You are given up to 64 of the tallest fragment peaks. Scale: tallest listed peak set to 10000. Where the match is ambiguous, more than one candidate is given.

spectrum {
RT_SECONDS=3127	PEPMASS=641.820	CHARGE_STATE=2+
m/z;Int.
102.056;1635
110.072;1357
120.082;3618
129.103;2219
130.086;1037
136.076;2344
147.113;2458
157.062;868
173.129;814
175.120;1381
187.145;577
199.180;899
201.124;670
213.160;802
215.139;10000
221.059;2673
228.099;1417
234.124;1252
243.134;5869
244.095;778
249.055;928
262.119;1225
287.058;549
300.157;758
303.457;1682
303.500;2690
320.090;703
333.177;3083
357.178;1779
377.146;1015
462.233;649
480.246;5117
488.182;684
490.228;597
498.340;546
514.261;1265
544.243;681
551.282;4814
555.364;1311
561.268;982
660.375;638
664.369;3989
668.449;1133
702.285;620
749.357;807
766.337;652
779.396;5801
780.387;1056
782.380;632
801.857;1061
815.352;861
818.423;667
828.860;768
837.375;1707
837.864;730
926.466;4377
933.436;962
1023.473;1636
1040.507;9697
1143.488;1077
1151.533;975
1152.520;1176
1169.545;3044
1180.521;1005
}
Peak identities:
m/z 102.056: immonium E
m/z 120.082: immonium F
m/z 129.103: y1-H2O
m/z 130.086: y1-NH3
m/z 147.113: y1
m/z 215.139: a2
m/z 234.124: int. NF-CO
m/z 243.134: b2
m/z 244.095: int. EN
m/z 262.119: int. NF
m/z 300.157: int. DLA
m/z 333.177: y3
m/z 357.178: b3
m/z 377.146: int. NFD
m/z 462.233: y4-H2O
m/z 480.246: y4
m/z 490.228: int. NFDL
m/z 551.282: y5
m/z 664.369: y6
m/z 779.396: y7
m/z 926.466: y8
m/z 933.436: b8-NH3
m/z 1023.473: y9-NH3
m/z 1040.507: y9
m/z 1151.533: y10-H2O
m/z 1152.520: y10-NH3
m/z 1169.545: y10
Peptide call: IENFDLAFGEK (99%)
Elemental formula: C59H87N13O19; Monoisotopic mass: 1281.6241 Da; Explained intensity: 67%; Backbone bonds with an ion: 9 of 10; Observed mass: 1281.625 Da; Residues the ladder does not order: G9-E10

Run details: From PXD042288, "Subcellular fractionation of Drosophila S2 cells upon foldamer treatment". In terms of species, the sample is from Drosophila melanogaster. Conditions of this sample: material: cultured cells; medium: Schneider's Drosophila medium; time: 48 h. Digest: trypsin. Acquired on Q Exactive HF with HCD.